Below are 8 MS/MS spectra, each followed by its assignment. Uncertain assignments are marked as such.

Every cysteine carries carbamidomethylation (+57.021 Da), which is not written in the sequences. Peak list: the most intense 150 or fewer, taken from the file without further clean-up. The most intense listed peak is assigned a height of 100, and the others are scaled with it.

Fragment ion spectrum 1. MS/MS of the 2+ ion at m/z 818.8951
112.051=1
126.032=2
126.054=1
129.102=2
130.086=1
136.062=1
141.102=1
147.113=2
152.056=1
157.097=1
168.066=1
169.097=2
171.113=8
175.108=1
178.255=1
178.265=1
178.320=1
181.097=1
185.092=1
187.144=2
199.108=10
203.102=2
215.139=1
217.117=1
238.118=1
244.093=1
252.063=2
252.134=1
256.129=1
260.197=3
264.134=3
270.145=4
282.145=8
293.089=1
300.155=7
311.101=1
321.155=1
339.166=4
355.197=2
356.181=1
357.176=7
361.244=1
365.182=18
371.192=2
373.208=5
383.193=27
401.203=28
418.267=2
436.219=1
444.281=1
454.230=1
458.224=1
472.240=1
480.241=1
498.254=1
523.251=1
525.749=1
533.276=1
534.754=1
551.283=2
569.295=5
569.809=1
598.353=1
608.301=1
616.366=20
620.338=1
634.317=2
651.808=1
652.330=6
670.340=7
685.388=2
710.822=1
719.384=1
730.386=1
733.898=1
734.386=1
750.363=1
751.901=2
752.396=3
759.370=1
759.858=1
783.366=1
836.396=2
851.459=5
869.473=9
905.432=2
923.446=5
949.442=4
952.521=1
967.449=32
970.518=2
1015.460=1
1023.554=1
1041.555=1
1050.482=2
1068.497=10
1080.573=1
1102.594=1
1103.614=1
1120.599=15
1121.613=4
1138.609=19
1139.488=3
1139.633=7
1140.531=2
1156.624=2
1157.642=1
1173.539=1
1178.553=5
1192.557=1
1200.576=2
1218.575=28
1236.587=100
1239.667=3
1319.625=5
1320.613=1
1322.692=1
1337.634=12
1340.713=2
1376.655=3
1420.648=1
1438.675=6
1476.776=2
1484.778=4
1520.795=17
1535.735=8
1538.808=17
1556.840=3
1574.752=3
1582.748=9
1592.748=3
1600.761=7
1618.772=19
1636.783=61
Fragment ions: y1 = 147.113 | y2 = 260.197 | y3 = 361.244 | y4 = 418.267 | y6 = 616.366 | y7 = 783.366 | y9 = 967.449 | y10 = 1068.497 | y10²⁺ = 534.754 | y12 = 1236.587 | y13 = 1337.634 | y14 = 1438.675 | y15 = 1535.735 | b2 = 199.108 | b3 = 300.155 | b4 = 401.203 | b5 = 498.254 | b6 = 569.295 | b7 = 670.340 | y1-H2O = 129.102 | y1-NH3 = 130.086 | y6-H2O = 598.353 | y7-H3PO4 = 685.388 | y9-H3PO4 = 869.473 | y9-H2O = 949.442 | y10-H3PO4 = 970.518 | y10-H2O = 1050.482 | y10-H2O²⁺ = 525.749 | y11-H3PO4 = 1041.555 | y12-H3PO4 = 1138.609 | y12-H2O = 1218.575 | y12-H3PO4²⁺ = 569.809 | y13-H3PO4 = 1239.667 | y13-H2O = 1319.625 | y13-H3PO4²⁺ = 620.338 | y14-H3PO4 = 1340.713 | y15-H3PO4²⁺ = 719.384 | y15-H2O²⁺ = 759.370 | y15-NH3²⁺ = 759.858 | b2-H2O = 181.097 | b3-H2O = 282.145 | b4-H2O = 383.193 | b5-H2O = 480.241 | b6-H2O = 551.283 | b7-H2O = 652.330 | b10-H3PO4 = 923.446 | a2 = 171.113 | a4 = 373.208 | p = 1636.783 | int. PA-CO = 141.102 | int. PS-CO = 157.097 | int. PA = 169.097 | int. TT-CO = 175.108 | int. PS = 185.092 | int. TL-CO = 187.144 | int. TT = 203.102 | int. TL = 215.139 | int. PTG-H2O = 238.118 | int. TPA-H2O = 252.134 | int. PTG = 256.129 | int. TPA = 270.145 | int. ATPS = 357.176 | int. TTPA = 371.192 | int. PATPS = 454.230
Proposed sequence: TPTTPATPSS[Phospho]PTGTLK
How sure: secure, 98%
Modifications: phosphorylation on S10
Calculated monoisotopic mass: 1635.7757 Da
Precursor error: -0.0 ppm
Cleavages seen: 13 of 15
Neutral mass: 1635.776 Da
Order not shown by the fragments: P8-S9, P11-T12

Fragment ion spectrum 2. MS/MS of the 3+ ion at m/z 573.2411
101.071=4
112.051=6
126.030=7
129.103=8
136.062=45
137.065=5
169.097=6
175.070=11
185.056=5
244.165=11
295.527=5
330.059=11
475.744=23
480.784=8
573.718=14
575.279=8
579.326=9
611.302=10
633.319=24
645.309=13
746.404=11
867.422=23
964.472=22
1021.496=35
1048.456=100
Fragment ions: y7 = 867.422 | y8 = 964.472 | y9 = 1021.496 | y10²⁺ = 575.279 | y12-H3PO4²⁺ = 645.309 | b2-H2O = 185.056 | a2 = 175.070 | imm(Q) = 101.071
Proposed sequence: DSQS[Phospho]AQGPPWNHGTR
How sure: favoured, 80%
Other candidates: DS[Phospho]QSAQGPPWNHGTR (outside chance, 10%)
The fragments leave the site open.
Neutral mass: 1716.701 Da

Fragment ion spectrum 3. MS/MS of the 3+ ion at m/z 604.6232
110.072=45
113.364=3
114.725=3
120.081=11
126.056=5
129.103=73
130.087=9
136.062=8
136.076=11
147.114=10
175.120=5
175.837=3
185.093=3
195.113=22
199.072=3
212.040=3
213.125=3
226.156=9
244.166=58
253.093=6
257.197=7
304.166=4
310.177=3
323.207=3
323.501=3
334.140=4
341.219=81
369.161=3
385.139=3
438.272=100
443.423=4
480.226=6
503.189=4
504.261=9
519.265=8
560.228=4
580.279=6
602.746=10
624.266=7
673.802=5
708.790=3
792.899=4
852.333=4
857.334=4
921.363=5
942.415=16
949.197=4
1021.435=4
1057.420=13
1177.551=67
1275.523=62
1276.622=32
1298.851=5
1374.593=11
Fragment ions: y1 = 147.114 | y2 = 244.166 | y3 = 341.219 | y4 = 438.272 | b2 = 257.197 | b2²⁺ = 129.103 | b8 = 1057.420 | b9²⁺ = 602.746 | b10 = 1275.523 | b11 = 1374.593 | y1-NH3 = 130.087 | y2-H2O = 226.156 | y3-H2O = 323.207 | b5-H2O = 624.266 | b8-H3PO4²⁺ = 480.226 | b10-H3PO4 = 1177.551 | b11-H3PO4 = 1276.622 | int. PP = 195.113 | int. HD = 253.093 | int. DFA = 334.140 | int. SYHD = 503.189 | imm(H) = 110.072 | imm(F) = 120.081 | imm(Y) = 136.076
Proposed sequence: KKS[Phospho]MSYHDFAVPPPK
How sure: uncertain, 60%
Other candidates: KKSMS[Phospho]YHDFAVPPPK (outside chance, 35%)
The fragments leave the site open.
Neutral mass: 1810.848 Da

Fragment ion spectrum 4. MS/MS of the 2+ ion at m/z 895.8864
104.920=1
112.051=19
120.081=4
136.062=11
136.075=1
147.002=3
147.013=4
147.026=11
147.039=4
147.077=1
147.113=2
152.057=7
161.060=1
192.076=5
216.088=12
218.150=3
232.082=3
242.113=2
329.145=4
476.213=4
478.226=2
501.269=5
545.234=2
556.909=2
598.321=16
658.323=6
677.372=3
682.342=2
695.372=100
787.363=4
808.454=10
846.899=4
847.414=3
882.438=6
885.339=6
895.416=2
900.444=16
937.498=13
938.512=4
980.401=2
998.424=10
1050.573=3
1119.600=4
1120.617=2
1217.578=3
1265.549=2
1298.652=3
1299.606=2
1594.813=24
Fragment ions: y1 = 147.113 | y2 = 218.150 | y5 = 501.269 | y6 = 598.321 | y7 = 695.372 | y8 = 808.454 | y9 = 937.498 | y10 = 1050.573 | y11 = 1217.578 | y11-H3PO4 = 1119.600 | b3-H3PO4 = 242.113 | b4-H3PO4 = 329.145 | b5-H3PO4 = 476.213 | b8-H3PO4 = 885.339 | b9-H3PO4 = 998.424 | p-H3PO4²⁺ = 846.899 | int. PPPGE = 478.226 | imm(F) = 120.081
Proposed sequence: TS[Phospho]ASFS[Phospho]IELPPPGEAK
How sure: uncertain, 40%
Other candidates: T[Phospho]SASFS[Phospho]IELPPPGEAK (outside chance, 30%); TSAS[Phospho]FS[Phospho]IELPPPGEAK (outside chance, 30%)
The fragments leave the site open.
Neutral mass: 1789.758 Da

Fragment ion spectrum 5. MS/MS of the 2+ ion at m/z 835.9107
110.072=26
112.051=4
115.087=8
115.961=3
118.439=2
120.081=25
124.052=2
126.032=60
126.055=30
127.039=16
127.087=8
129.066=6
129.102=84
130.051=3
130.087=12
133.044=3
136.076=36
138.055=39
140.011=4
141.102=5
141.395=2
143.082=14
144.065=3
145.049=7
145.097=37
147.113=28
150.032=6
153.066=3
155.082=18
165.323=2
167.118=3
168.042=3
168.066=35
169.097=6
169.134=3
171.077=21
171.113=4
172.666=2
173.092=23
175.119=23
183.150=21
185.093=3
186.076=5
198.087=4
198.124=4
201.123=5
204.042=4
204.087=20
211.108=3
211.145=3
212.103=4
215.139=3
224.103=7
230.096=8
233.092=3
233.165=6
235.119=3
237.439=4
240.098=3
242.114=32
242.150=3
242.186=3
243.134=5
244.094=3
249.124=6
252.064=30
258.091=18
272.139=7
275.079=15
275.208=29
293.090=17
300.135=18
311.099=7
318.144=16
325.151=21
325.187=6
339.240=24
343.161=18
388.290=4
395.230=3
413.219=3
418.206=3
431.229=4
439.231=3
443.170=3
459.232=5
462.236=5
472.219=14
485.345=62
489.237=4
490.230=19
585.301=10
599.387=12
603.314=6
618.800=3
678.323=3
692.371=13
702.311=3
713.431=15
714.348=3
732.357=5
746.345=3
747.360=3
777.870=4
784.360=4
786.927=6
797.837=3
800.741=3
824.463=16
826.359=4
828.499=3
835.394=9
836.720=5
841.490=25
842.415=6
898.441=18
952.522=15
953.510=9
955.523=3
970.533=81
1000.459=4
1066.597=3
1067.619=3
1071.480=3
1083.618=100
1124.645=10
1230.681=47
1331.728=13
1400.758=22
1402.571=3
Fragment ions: y1 = 147.113 | y2 = 275.208 | y3 = 388.290 | y4 = 485.345 | y5 = 599.387 | y6 = 713.431 | y7 = 841.490 | y8 = 970.533 | y9 = 1083.618 | y10 = 1230.681 | y11 = 1331.728 | b2 = 173.092 | y1-H2O = 129.102 | y1-NH3 = 130.087 | y7-NH3 = 824.463 | y8-H2O = 952.522 | y8-NH3 = 953.510 | y9-NH3 = 1066.597 | y12-H3PO4 = 1400.758 | b2-H2O = 155.082 | b3-H3PO4 = 242.114 | b4-H3PO4 = 343.161 | b5-H3PO4 = 490.230 | b6-H3PO4 = 603.314 | b7-H3PO4 = 732.357 | a2 = 145.097 | p-H3PO4²⁺ = 786.927 | int. PL-CO = 183.150 | int. PL = 211.145 | int. NP = 212.103 | int. LE-CO = 215.139 | int. LK = 242.186 | int. LE = 243.134 | int. TF = 249.124 | int. NPL = 325.187 | int. PLK = 339.240 | int. NNPL = 439.231 | imm(F) = 120.081
Proposed sequence: TAS[Phospho]TFLEQNNPLKK
How sure: probable, 85%
Other candidates: T[Phospho]ASTFLEQNNPLKK (outside chance, 15%)
The fragments leave the site open.
Modifications: phosphorylation on S3
Calculated monoisotopic mass: 1669.8077 Da
Precursor error: -0.5 ppm
Cleavages seen: 12 of 13
Neutral mass: 1669.807 Da
Order not shown by the fragments: T1-A2

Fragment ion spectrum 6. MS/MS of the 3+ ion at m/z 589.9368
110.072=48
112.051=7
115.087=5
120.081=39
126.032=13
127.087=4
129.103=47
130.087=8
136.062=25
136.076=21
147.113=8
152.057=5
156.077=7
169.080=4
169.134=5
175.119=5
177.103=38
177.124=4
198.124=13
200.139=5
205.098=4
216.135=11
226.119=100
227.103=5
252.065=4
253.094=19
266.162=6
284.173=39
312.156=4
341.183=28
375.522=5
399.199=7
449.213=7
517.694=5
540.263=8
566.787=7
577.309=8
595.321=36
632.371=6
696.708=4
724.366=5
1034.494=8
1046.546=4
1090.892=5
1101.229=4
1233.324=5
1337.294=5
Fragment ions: y1 = 147.113 | y2 = 284.173 | y3 = 399.199 | y5 = 595.321 | y6 = 724.366 | b2 = 205.098 | y1-H2O = 129.103 | y1-NH3 = 130.087 | y2-H2O = 266.162 | y5-H2O = 577.309 | a2 = 177.103 | int. PVD = 312.156 | int. PVDH = 449.213 | imm(H) = 110.072 | imm(F) = 120.081
Proposed sequence: GFS[Phospho]KSTENIEPVDHK
How sure: uncertain, 45%
Other candidates: GFSKS[Phospho]TENIEPVDHK (outside chance, 30%); GFSKST[Phospho]ENIEPVDHK (outside chance, 10%)
The fragments leave the site open.
Neutral mass: 1766.789 Da

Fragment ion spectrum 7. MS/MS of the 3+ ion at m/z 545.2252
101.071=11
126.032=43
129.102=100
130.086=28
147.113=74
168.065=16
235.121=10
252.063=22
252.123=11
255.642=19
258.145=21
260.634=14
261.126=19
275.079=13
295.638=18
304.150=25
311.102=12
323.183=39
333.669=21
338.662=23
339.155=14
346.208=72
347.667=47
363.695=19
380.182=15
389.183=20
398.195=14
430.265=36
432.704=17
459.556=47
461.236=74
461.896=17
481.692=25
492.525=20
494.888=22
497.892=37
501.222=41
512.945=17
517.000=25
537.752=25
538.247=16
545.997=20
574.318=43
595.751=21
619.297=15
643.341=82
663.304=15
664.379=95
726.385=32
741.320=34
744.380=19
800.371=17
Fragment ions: y1 = 147.113 | y3 = 346.208 | y4 = 461.236 | y5 = 574.318 | y6 = 741.320 | b3 = 323.183 | y1-H2O = 129.102 | y1-NH3 = 130.086 | y2-NH3 = 258.145 | y6-H3PO4 = 643.341 | b5-H2O²⁺ = 260.634 | b5-NH3²⁺ = 261.126 | b6-H3PO4²⁺ = 304.150 | b7-H3PO4²⁺ = 347.667 | b8-H3PO4²⁺ = 398.195 | b9-H3PO4²⁺ = 481.692 | b11-H3PO4²⁺ = 595.751 | imm(Q) = 101.071
Proposed sequence: KGHSQS[Phospho]STS[Phospho]LDAQK
How sure: uncertain, 45%
Other candidates: KGHS[Phospho]QSSTS[Phospho]LDAQK (uncertain, 45%); KGHSQSS[Phospho]TS[Phospho]LDAQK (outside chance, 5%)
The fragments leave the site open.
Neutral mass: 1632.654 Da

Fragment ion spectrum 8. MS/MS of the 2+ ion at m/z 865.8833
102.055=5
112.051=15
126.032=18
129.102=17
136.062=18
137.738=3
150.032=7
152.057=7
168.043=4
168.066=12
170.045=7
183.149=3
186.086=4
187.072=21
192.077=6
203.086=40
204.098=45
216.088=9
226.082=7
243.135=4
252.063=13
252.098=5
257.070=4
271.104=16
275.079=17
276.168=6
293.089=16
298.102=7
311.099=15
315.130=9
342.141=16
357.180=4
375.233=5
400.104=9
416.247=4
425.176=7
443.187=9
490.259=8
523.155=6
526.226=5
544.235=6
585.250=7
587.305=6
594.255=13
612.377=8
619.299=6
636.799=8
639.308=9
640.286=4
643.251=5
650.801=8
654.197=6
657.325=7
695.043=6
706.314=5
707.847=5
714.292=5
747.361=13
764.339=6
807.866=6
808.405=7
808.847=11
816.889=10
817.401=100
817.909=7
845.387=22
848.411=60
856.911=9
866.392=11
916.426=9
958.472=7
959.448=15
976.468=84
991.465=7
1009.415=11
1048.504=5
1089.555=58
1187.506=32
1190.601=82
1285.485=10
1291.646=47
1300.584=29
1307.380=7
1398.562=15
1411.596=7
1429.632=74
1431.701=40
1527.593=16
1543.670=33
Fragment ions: y2 = 276.168 | y3 = 375.233 | y4 = 490.259 | y5 = 619.299 | y6 = 747.361 | y7 = 848.411 | y8 = 976.468 | y9 = 1089.555 | y10 = 1190.601 | y11 = 1291.646 | y8-H2O = 958.472 | y8-NH3 = 959.448 | y13-H2O = 1431.701 | b3-H3PO4 = 271.104 | b4-H3PO4 = 342.141 | b5-H3PO4 = 443.187 | b5-H2O = 523.155 | b6-H3PO4 = 544.235 | b7-H3PO4 = 657.325 | p-H3PO4²⁺ = 816.889 | imm(E) = 102.055
Proposed sequence: S[Phospho]NSATTLQTQEDVTR
How sure: uncertain, 50%
Other candidates: SNS[Phospho]ATTLQTQEDVTR (uncertain, 50%)
The fragments leave the site open.
Neutral mass: 1729.752 Da

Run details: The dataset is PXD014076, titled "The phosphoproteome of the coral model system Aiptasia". Species sampled: Exaiptasia diaphana. Phosphoproteomics of the sea anemone Aiptasia comparing aposymbiotic (symbiont-free) and symbiotic anemones. The proteins underwent trypsin digestion. Note that fragments of known charge are reported as if singly charged.